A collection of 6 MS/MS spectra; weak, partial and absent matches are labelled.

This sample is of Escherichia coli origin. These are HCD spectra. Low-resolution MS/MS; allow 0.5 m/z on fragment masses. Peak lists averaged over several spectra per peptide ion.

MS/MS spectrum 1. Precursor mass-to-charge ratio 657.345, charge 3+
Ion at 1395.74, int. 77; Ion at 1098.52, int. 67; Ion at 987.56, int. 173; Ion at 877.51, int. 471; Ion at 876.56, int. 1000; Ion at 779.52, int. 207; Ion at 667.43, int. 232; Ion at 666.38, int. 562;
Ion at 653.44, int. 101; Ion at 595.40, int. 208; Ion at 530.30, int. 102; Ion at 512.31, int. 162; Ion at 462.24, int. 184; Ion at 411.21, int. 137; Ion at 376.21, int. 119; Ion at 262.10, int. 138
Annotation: 595.40 -> y5+, 666.38 -> y6+ +A, 779.52 -> y7+ +I, 876.56 -> y8+ +P, 1395.74 -> y12+, 462.24 -> b4+, 987.56 -> y9-NH3+, 667.43 -> y6+ isotope, 877.51 -> y8+ isotope
Match: SLNFLDFEQPIAEL(+6)EAK [high]

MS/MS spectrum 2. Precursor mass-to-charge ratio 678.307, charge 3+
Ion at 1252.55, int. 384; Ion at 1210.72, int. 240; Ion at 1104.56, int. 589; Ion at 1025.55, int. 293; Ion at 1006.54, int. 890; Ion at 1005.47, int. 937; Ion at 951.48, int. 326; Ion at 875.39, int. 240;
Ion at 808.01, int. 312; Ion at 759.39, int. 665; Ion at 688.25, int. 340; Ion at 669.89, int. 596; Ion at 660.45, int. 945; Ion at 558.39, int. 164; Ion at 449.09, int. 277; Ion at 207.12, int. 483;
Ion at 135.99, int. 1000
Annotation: 688.25 -> y6+, 759.39 -> y7+ +A, 1005.47 -> y9+ +MD, 1104.56 -> y10+ +V, 808.01 -> y14++, 207.12 -> a2+, 135.99 -> immonium Y
Match: YAALC(mmts)DVFVMDAFGTAHR [high]

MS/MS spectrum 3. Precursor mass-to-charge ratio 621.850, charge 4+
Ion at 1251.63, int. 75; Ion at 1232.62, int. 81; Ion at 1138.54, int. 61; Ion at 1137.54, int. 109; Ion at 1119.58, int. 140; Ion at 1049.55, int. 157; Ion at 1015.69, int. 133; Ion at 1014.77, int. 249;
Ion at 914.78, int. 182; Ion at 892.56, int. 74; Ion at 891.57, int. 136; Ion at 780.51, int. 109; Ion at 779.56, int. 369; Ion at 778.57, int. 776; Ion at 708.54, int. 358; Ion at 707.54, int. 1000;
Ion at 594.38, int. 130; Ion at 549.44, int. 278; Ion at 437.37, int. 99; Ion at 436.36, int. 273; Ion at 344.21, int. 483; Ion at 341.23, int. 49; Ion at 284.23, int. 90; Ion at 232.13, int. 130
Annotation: 436.36 -> y4+, 549.44 -> y5+ +L, 707.54 -> y7+ +SA, 778.57 -> y8+ +A, 891.57 -> y9+ +L, 1049.55 -> y11+ +SA, 914.78 -> y20++, 1014.77 -> y22++ +AE, 344.21 -> b3+ +TEI, 437.37 -> y4+ isotope, 708.54 -> y7+ isotope, 779.56 -> y8+ isotope, 892.56 -> y9+ isotope
Match: TEIIAETGAGQHGVASALASALLGL(+6)K [high]

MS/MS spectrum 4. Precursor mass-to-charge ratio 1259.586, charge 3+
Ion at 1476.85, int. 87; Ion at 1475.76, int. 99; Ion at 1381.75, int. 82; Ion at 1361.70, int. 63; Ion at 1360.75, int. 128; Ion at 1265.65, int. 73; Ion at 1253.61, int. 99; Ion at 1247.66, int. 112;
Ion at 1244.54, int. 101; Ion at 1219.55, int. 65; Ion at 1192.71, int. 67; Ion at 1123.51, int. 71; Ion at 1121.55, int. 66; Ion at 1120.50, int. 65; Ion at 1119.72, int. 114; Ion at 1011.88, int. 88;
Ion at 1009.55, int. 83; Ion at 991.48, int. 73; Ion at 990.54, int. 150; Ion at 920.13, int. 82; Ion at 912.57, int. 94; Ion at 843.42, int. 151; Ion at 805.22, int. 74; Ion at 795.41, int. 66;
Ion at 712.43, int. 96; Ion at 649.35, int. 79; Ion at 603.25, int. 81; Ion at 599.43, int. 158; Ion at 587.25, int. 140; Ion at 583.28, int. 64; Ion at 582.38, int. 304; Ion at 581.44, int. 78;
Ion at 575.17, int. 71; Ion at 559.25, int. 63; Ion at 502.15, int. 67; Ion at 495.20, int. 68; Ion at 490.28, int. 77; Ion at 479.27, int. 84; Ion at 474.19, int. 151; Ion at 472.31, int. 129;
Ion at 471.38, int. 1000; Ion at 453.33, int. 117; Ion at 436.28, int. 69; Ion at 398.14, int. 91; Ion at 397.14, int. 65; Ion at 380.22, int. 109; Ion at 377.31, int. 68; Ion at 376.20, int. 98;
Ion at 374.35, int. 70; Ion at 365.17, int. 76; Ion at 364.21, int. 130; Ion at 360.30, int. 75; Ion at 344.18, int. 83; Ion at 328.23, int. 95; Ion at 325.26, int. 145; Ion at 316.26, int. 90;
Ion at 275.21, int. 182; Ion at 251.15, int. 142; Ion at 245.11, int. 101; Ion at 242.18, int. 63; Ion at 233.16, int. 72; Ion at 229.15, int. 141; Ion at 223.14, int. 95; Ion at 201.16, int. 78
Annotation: 275.21 -> y3+ +GAK, 374.35 -> y4+ +V, 471.38 -> y5+ +P, 599.43 -> y6+ +Q, 712.43 -> y7+ +I, 843.42 -> y8+ +M, 990.54 -> y9+ +F, 1247.66 -> y11+ +QE, 1360.75 -> y12+ +I, 1475.76 -> y13+ +D, 251.15 -> b2+ +YS, 398.14 -> b3+ +M(ox), 495.20 -> b4+ +P, 201.16 -> y2-NH3+, 453.33 -> y5-H2O+, 581.44 -> y6-H2O+, 582.38 -> y6-NH3+, 233.16 -> b2-H2O+, 380.22 -> b3-H2O+, 223.14 -> a2+, 1119.72 -> y10+ or y20-NH3++, 1253.61 -> p-H2O+++, 472.31 -> y5+ isotope, 583.28 -> y6-NH3+ isotope, 991.48 -> y9+ isotope, 1361.70 -> y12+ isotope, 1476.85 -> y13+ isotope
Match: YSM(ox)PVPMMNIIN(deam)GGEHADNNVDIQEFMIQPVGAK [low] or YSMPVPM(ox)MNIINGGEHADN(deam)NVDIQEFMIQPVGAK [very low] or YSM(ox)PVPMMN(deam)IINGGEHADNNVDIQEFMIQPVGAK [very low] or YSM(ox)PVPMMNIINGGEHADN(deam)NVDIQEFMIQPVGAK [very low]
These differ only in where the modification sits.

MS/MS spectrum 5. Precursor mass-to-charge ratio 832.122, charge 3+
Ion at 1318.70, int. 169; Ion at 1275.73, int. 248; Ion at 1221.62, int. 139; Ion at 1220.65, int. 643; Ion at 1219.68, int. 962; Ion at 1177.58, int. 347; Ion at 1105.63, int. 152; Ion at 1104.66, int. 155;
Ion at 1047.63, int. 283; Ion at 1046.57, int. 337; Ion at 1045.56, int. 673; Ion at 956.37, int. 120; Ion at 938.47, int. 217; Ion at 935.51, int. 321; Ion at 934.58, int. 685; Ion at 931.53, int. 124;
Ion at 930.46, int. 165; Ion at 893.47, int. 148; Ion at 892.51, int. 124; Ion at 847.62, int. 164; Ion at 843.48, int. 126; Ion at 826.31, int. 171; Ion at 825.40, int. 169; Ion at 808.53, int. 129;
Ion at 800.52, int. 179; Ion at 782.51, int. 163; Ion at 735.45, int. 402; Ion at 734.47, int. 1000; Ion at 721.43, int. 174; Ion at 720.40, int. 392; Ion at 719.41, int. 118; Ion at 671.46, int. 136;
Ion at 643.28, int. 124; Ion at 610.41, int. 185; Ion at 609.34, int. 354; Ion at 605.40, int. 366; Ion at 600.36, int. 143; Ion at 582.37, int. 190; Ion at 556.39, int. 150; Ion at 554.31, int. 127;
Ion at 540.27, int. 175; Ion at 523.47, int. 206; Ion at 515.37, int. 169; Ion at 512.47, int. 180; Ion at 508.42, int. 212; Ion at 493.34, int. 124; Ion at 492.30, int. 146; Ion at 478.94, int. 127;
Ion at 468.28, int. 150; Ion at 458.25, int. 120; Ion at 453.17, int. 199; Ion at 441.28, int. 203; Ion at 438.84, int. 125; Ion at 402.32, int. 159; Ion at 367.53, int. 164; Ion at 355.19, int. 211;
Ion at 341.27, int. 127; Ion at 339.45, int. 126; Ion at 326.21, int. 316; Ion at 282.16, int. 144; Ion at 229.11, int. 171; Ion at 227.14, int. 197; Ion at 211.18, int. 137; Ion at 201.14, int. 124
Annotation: 508.42 -> y4+, 734.47 -> y6+ +PE, 847.62 -> y7+ +L, 934.58 -> y8+ +S, 1047.63 -> y9+ +I, 1104.66 -> y10+ +G, 1219.68 -> y11+ +D, 1318.70 -> y12+ +V, 930.46 -> b9+, 1045.56 -> b10+ +D, 523.47 -> b10++, 1275.73 -> b12+ +MV, 468.28 -> b5-H2O+, 582.37 -> b6-NH3+, 458.25 -> a5+, 826.31 -> p-H2O+++, 735.45 -> y6+ isotope, 931.53 -> b9+ isotope, 935.51 -> y8+ isotope, 1046.57 -> b10+ isotope, 1220.65 -> y11+ isotope
Match: SKGNVIDPL(+6)DMVDGISLPEL(+6)LEK [high]

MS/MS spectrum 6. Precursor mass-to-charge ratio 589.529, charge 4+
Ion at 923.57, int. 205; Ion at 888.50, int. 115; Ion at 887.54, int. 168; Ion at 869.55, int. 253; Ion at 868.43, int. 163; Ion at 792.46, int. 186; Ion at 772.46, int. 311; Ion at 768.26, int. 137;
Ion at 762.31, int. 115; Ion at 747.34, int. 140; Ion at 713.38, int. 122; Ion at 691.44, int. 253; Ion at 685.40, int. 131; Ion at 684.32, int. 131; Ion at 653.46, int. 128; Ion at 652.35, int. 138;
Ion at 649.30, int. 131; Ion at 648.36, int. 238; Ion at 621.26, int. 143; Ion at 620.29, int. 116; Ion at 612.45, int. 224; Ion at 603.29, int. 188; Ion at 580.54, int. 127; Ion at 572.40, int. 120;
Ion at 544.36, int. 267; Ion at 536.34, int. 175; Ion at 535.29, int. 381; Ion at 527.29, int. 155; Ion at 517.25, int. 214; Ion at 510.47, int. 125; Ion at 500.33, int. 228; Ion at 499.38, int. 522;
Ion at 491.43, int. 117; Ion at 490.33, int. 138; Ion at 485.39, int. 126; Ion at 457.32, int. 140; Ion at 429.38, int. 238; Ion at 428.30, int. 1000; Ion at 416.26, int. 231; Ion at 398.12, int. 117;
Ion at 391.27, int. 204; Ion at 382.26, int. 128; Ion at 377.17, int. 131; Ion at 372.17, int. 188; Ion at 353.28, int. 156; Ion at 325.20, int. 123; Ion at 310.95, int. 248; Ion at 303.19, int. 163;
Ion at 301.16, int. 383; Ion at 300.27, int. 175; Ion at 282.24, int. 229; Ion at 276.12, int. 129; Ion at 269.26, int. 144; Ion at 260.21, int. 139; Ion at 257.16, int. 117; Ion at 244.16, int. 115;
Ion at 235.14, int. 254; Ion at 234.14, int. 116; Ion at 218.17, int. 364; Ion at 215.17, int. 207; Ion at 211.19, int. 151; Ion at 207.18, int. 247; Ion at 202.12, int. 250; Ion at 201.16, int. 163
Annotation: 218.17 -> y2+ +AK, 428.30 -> y4+ +PL, 499.38 -> y5+ +A, 612.45 -> y6+ +L, 772.46 -> y7+ +C(cam), 887.54 -> y8+ +N(deam), 235.14 -> b2+ +YA, 535.29 -> b5+ +GQD, 648.36 -> b6+ +I, 747.34 -> b7+ +V, 684.32 -> b13++, 792.46 -> b15++ +TN(deam), 201.16 -> y2-NH3+, 517.25 -> b5-H2O+, 207.18 -> a2+, 620.29 -> a6+, 429.38 -> y4+ isotope, 500.33 -> y5+ isotope, 536.34 -> b5+ isotope, 649.30 -> b6+ isotope, 888.50 -> y8+ isotope
Match: YAGQDIVSNASC(cam)TTN(deam)C(cam)LAPLAK [moderate] or YAGQDIVSN(deam)ASC(cam)TTNC(cam)LAPLAK [very low]
These differ only in where the modification sits.